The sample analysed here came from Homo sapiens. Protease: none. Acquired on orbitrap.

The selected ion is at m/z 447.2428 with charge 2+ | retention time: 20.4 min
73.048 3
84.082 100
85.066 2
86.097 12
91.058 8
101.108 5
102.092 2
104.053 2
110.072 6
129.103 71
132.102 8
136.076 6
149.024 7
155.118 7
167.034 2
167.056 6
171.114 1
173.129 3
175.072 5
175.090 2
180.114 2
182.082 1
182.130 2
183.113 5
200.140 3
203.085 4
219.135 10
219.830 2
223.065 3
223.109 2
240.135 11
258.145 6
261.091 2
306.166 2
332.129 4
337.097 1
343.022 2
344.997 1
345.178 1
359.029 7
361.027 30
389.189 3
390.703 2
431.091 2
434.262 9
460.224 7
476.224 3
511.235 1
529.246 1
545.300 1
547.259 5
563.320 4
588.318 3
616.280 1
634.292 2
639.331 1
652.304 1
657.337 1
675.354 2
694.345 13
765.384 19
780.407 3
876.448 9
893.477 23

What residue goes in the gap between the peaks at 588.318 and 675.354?
The two peaks differ by 87.036; this matches serine (S), residue mass 87.032.

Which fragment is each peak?
84.082 [imm K-NH3], 86.097 [imm L/I], 101.108 [a1], 104.053 [imm M], 132.102 [y1], 182.130 [b2-H2O], 183.113 [b2-NH3], 200.140 [b2], 219.135 [y2], 306.166 [y3], 332.129 [internal-AME], 345.178 [internal-EKS], 389.189 [internal-MEK], 434.262 [y4], 460.224 [b4], 588.318 [b5], 657.337 [b6-H2O], 675.354 [b6], 694.345 [y6], 765.384 [y7], 893.477 [precursor]

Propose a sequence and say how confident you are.
KAMEKSSL
Probability correct: 99%